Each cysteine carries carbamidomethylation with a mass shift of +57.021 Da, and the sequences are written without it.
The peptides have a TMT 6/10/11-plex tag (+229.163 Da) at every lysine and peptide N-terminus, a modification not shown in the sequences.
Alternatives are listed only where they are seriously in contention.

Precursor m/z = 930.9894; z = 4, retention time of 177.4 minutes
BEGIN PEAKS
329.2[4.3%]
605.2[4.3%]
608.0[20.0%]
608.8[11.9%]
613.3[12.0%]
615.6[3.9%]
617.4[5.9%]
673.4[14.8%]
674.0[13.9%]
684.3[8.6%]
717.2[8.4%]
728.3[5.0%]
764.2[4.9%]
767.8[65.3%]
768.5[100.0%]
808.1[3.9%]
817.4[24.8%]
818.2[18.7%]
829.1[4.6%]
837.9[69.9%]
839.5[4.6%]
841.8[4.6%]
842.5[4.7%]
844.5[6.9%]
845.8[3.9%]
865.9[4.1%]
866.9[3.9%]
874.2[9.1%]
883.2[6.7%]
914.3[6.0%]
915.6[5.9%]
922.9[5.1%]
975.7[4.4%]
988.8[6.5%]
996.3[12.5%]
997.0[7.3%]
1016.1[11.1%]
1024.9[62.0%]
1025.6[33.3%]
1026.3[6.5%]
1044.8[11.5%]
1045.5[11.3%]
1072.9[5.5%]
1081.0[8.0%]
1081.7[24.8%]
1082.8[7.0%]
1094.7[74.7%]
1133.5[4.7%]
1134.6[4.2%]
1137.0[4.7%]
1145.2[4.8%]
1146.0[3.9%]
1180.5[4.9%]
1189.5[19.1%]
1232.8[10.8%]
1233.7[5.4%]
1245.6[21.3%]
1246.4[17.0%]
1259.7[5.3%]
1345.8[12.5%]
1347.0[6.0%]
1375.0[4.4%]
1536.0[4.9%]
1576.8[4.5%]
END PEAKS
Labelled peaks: b4 = 613.3, b11 2+ = 673.4, b5 = 684.3, b12 2+ = 717.2, y6 = 728.3, y13 2+ = 767.8, y14 2+ = 817.4, b14 2+ = 837.9, b6 = 844.5, y15 2+ = 874.2, y17 2+ = 996.3, y18 2+ = 1024.9, b18 2+ = 1044.8, y19 2+ = 1081.0, b9 = 1133.5, b9 M+1 = 1134.6, y20 2+ = 1145.2, b10 = 1232.8, b10 M+1 = 1233.7, y22 2+ = 1245.6, b11 = 1345.8
Likeliest peptide: QAAIACMGTVISQLGDELVPEVHACLPTLLER
Chance of being right: 99%
Calculated mass: 3719.9252 Da | Precursor error: +0.9 ppm | Explained intensity: 43% | Backbone bonds with an ion: 14 of 31 | Protein: Cullin-associated NEDD8-dissociated protein 1 (PAPYR_1660, A0ABQ8UUC3) | Location: 589-620 | Organism: Paratrimastix pyriformis | Neutral mass: 3719.928 Da | Residues the ladder does not order: Q1-I4, M7-T9, D16-E17, P20-L26, P27-R32

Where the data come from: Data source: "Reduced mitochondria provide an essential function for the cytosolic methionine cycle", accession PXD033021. The sample was taken from Paratrimastix pyriformis. Recorded for this sample: material: cells; tmt channels: differential centrifugation subcellular fractions (LOPIT). Digestion enzyme: trypsin. The spectra come from Orbitrap Fusion, and fragmentation was by CID. Expect fragment mass errors of up to 0.5 m/z.